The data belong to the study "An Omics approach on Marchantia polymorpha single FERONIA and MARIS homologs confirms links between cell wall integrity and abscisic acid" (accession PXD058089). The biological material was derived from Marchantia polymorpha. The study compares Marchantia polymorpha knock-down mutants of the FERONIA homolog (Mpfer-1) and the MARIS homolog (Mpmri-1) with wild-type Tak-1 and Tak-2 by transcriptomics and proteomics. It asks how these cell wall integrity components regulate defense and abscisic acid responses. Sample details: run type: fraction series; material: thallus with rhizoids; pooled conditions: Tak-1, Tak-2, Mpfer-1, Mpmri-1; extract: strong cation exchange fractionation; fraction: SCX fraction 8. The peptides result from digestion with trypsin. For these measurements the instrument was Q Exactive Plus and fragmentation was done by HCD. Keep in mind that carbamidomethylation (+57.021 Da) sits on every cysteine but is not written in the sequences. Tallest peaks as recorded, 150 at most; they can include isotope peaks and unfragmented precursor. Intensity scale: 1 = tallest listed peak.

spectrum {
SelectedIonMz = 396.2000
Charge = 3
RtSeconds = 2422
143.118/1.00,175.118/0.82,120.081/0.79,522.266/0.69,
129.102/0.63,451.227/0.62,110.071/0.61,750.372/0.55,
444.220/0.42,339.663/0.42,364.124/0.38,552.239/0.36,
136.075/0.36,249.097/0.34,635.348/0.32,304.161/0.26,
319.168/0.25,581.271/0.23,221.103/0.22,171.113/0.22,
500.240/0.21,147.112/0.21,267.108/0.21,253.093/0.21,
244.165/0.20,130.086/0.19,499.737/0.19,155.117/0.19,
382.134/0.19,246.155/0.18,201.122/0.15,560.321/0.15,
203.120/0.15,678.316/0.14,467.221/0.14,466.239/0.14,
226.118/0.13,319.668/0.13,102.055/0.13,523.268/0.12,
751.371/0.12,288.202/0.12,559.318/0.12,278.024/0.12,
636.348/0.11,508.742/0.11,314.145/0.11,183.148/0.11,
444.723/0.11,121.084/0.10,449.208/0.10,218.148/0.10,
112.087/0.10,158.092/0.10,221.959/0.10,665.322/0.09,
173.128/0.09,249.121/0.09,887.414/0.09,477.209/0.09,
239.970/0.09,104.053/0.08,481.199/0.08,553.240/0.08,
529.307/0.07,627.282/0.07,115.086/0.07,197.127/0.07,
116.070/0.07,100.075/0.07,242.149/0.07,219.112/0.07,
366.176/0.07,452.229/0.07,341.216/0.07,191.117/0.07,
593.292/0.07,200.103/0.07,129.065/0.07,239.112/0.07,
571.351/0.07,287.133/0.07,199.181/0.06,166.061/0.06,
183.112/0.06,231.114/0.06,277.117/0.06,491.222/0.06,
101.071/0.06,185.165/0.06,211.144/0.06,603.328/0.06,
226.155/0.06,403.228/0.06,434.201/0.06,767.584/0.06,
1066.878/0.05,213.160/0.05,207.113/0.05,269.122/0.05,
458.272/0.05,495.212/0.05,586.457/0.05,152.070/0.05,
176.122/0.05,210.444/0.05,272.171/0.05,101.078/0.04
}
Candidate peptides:
1. AVEHDIAFER (99%)
PTMs: none | Theoretical neutral mass: 1185.5778 Da | Bonds covered: 8 of 9 | Organism: Marchantia polymorpha | Residues the ladder does not order: A1-V2
Marked peaks: 102.055 = imm. E; 110.071 = imm. H; 112.087 = imm. R-17; 120.081 = imm. F; 121.084 = imm. F 13C; 143.118 = a2; 158.092 = y1-17; 171.113 = b2; 175.118 = y1; 176.122 = y1 13C; 219.112 = b4^2+; 226.118 = y3^2+; 239.112 = int EH-28; 249.097 = int EH-18; 249.121 = int FE-28; 253.093 = int HD; 267.108 = int EH; 277.117 = int FE; 287.133 = y2-17; 304.161 = y2; 364.124 = int EHD-18; 366.176 = int VEH; 382.134 = int EHD; 434.201 = y3-17; 444.220 = y7^2+; 444.723 = y7^2+ 13C; 451.227 = y3; 452.229 = y3 13C; 481.199 = int VEHD; 499.737 = y8-18^2+; 500.240 = y8-18^2+ 13C; 508.742 = y8^2+; 522.266 = y4; 523.268 = y4 13C; 552.239 = b5; 553.240 = b5 13C; 635.348 = y5; 636.348 = y5 13C; 665.322 = b6; 750.372 = y6; 751.371 = y6 13C